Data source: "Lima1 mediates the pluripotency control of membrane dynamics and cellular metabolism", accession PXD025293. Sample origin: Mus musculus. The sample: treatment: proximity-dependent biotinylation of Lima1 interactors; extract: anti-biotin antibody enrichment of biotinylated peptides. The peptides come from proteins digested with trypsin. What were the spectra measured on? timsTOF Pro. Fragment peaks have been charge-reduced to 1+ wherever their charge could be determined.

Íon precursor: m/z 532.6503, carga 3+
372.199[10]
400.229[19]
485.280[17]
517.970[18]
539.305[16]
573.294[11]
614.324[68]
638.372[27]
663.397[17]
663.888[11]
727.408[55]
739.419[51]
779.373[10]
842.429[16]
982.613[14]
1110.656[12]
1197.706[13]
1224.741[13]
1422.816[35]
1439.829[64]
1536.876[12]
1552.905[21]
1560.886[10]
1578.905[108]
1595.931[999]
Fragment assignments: 400.23 y3 +PQR, 982.61 y8, 1224.74 y10 +LE, 663.40 y11(2+) +T, 1439.83 y12 +N, 372.20 b3 +RNT, 485.28 b4 +L, 614.32 b5 +E, 727.41 b6 +L, 539.31 y4-NH3, 638.37 y5-NH3, 739.42 y6-NH3, 1422.82 y12-NH3, 1595.93 prec
Top hit: RNTLELITVRPQR (firm)
Modified residues: none; Chemical formula: C68H122N24O20; Calculated monoisotopic mass: 1594.9267 Da; Precursor mass error: +1.5 ppm; Share of listed intensity explained: 85%; Protein: Anillin (Anln, Q8K298); Species: Mus musculus